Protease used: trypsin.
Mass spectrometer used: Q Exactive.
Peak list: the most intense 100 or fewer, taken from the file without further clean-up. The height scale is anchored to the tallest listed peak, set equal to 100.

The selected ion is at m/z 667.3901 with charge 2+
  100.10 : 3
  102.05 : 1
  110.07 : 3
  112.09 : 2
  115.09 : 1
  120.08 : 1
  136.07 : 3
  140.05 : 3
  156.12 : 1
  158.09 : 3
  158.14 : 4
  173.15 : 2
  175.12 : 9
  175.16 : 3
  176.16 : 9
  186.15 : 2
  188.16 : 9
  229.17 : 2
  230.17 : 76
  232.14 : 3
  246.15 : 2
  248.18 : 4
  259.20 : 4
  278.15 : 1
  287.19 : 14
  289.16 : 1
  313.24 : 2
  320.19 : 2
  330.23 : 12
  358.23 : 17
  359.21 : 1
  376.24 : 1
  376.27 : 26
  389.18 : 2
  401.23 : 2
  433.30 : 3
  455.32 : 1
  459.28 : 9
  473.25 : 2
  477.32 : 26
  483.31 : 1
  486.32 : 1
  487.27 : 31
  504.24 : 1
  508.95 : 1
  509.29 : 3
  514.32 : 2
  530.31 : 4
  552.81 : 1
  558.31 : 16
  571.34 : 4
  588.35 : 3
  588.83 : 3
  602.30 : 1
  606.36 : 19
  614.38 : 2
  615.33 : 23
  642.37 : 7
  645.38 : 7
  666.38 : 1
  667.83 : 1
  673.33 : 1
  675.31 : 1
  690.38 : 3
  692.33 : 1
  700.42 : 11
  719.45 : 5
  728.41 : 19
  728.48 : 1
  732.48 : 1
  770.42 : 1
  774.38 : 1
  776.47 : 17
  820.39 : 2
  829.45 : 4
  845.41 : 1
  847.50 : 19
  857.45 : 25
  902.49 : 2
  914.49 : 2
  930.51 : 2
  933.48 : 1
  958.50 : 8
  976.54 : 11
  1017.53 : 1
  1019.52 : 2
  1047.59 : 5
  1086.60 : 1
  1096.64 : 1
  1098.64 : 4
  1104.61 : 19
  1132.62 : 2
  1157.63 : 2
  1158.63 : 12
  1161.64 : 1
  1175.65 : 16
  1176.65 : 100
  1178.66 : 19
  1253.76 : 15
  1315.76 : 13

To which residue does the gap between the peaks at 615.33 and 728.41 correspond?
A difference of 113.08 is observed; it matches leucine or isoleucine (L/I), residue mass 113.08.

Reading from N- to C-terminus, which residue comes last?
It is lysine (K).

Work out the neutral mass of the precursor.
(m/z − 1.00728) × 2 = 1332.766 Da.

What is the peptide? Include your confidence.
[TMT6plex]-GAEAGIETK[TMT6plex] - firm

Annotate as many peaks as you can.
immonium E	102.05
cleaved tag	230.17
a1	259.20
b1	287.19
a2	330.23
b2	358.23
y1	376.27
a3	459.28
y2	477.32
b3	487.27
a4	530.31
b4	558.31
y3-H2O	588.35
y3	606.36
b5	615.33
a6	700.42
y4	719.45
b6	728.41
y5	776.47
a7	829.45
y6	847.50
b7	857.45
a8	930.51
b8	958.50
y8	1047.59

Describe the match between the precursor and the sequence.
The m/z should be 667.3900 in theory, so the error is +0.1 ppm.

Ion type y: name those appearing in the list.
y1, y2, y3, y4, y5, y6 and y8.

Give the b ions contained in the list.
b1, b2, b3, b4, b5, b6, b7 and b8.

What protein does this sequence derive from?
Uncharacterized protein (NEMVEDRAFT_v1g248223, A7SZJ7), residues 145 to 153.